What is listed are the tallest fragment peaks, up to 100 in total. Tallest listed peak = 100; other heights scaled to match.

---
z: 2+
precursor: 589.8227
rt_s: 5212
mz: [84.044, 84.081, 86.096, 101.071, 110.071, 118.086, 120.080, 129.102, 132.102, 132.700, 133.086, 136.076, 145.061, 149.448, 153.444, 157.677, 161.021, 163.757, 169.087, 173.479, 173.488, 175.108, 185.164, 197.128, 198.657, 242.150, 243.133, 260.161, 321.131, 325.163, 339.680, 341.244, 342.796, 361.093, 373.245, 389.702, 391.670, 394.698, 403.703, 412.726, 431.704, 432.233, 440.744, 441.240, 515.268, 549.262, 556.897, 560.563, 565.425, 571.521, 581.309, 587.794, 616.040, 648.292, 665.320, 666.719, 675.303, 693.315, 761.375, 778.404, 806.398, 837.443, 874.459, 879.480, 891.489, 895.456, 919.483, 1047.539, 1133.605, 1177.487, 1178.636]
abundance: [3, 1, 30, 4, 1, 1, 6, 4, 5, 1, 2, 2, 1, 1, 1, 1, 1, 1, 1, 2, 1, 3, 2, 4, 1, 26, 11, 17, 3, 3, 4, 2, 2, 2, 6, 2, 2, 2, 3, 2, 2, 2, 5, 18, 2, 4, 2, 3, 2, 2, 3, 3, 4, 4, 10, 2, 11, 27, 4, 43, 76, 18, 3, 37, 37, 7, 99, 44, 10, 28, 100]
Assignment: RMGGFGSIIQL
Assignment confidence: 0.99
Mods: none | Precursor mass error: +2.6 ppm | Matched intensity: 73% | Backbone bonds with an ion: 6 of 10 | Source protein: tRNA (adenine(58)-N(1))-methyltransferase non-catalytic subunit TRM6 (TRMT6, Q9UJA5) | Residues: 220-230 | Neutral mass: 1177.631 Da
Assignments: Imm-Q-NH3 84.044; Imm-L/I 86.096; Imm-Q 101.071; Imm-F 120.080; y1 132.102; GS internal 145.061; y2-H2O 242.150; y2-NH3 243.133; y2 260.161; y3 373.245; b8-H2O++ 394.698; b8++ 403.703; b10-H2O++ 515.268; b5 549.262; precursor-NH3++ 581.309; a7 665.320; b7-H2O 675.303; b7 693.315; a8 778.404; b8 806.398; y9 891.489; b9 919.483; b10 1047.539; precursor 1178.636

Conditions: Sample from Homo sapiens. The study characterises the HLA class I immunopeptidome of an Ewing sarcoma cell line expressing HLA-A*02:01 to find presented epitopes of the tumour-associated antigen LOXHD1. Cells were analysed before and after interferon gamma exposure, and the eluted peptides were fractionated into pools before LC-MS. Peptides analyzed as is, no protease digest. Instrument | Orbitrap Fusion.